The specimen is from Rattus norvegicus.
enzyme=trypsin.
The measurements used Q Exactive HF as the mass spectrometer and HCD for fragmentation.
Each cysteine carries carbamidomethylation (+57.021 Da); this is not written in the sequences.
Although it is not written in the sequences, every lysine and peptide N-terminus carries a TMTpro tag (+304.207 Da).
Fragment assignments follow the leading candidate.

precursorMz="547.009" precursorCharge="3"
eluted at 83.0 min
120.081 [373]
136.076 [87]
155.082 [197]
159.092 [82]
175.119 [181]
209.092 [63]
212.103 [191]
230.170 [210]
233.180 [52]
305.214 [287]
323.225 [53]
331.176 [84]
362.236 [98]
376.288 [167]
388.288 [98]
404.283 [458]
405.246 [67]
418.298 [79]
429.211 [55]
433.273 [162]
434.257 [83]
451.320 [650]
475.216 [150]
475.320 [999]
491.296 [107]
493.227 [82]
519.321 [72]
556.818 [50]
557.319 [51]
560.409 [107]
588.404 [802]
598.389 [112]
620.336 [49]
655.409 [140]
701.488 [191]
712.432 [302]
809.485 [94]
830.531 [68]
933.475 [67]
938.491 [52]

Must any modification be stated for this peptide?
No, none.

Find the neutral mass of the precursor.
1638.005 Da, calculated as (m/z − 1.00728) × 3.

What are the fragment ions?
ion	m/z
y1 +K	451.32
y2 +F	598.39
y3 +G	655.41
y4 +G	712.43
y5 +P	809.49
y5++	405.25
b1 +V	404.28
b2 +A	475.32
b3 +I	588.40
b4 +I	701.49
b5 +E	830.53
a1	376.29
a3	560.41
internal PG	155.08
internal PGG	212.10
immonium F	120.08
tag ion	305.21

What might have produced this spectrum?
VAIIEPGGFK
Est. probability: 99%

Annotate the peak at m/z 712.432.
The ion observed at m/z 712.432 is y4. It represents the last 4 residues (GGFK), charge 1+.

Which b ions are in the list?
b1, b2, b3, b4 and b5.